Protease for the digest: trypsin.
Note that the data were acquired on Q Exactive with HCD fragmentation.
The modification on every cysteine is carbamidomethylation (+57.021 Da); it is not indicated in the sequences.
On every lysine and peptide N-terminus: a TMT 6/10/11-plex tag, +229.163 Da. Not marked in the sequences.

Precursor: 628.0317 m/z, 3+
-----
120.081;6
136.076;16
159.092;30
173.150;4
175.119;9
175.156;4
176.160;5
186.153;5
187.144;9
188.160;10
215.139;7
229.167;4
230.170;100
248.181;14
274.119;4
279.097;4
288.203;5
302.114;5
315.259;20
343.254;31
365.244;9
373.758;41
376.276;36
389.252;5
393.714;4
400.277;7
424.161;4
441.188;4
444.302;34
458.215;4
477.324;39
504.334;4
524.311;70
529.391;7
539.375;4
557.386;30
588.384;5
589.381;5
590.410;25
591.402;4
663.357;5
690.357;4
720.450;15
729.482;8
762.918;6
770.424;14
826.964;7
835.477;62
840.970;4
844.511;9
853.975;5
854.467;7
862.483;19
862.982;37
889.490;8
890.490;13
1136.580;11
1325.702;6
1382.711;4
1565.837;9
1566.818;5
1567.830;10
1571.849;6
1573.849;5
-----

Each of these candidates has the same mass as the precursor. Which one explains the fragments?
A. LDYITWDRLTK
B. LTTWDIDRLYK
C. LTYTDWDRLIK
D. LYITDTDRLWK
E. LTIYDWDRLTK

Answer: E

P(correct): 99%
Annotation: Imm-Y 136.076, Imm-W 159.092, TI-CO internal 187.144, TI internal 215.139, tag ion 230.170, DW-CO internal 274.119, YD internal 279.097, DW internal 302.114, a1 315.259, b1 343.254, y4-NH3^2+ 365.244, y4^2+ 373.758, y1 376.276, b2 444.302, WDR internal 458.215, y2 477.324, y6^2+ 524.311, a3 529.391, b3-H2O 539.375, b3 557.386, y3 590.410, y8^2+ 663.357, b4 720.450, y4-NH3 729.482, y10^2+ 770.424, b5 835.477, y5-NH3 844.511, b7 1136.580, y8 1325.702